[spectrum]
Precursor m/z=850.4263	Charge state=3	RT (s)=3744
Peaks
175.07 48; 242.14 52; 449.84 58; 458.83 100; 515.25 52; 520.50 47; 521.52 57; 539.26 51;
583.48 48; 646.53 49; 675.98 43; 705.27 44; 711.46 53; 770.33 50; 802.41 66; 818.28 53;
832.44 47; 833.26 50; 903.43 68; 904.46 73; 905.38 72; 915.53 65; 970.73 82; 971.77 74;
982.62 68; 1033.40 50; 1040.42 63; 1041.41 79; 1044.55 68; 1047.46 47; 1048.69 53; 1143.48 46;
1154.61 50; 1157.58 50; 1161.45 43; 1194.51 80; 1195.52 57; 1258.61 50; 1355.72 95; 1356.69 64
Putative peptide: NLAHQHQSMFPTLEIDIEGQLK [0.90]
Error: -6.8 ppm | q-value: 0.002 | Protein match: Adenylosuccinate synthetase isozyme 1 (ADSS1, Q8N142) | Position in protein: 198-219 | Species: Homo sapiens
Fragment assignments: 802.41 -> y7 | 915.53 -> y8 +I | 1044.55 -> y9 +E | 1157.58 -> y10 +L | 1258.61 -> y11 +T | 1355.72 -> y12 +P | 1161.45 -> y20++ | 1047.46 -> b9 | 1194.51 -> b10 +F | 646.53 -> b11++ +P | 818.28 -> b14++ +TLE | 583.48 -> b15+++ +I | 242.14 -> y2-H2O | 1195.52 -> b10 M+1 | 1356.69 -> y12 M+1

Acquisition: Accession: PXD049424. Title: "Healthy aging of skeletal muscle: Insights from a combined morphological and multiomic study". Taxon: Homo sapiens. Conditions of this sample: material: skeletal muscle biopsy; clinical group: healthy (no neuromuscular disorder); extract: whole tissue protein lysate, tryptic digest. The digesting enzyme was trypsin. Fragmentation was carried out by HCD, with Orbitrap Fusion Lumos as the instrument. Fragment tolerance: 0.5 m/z.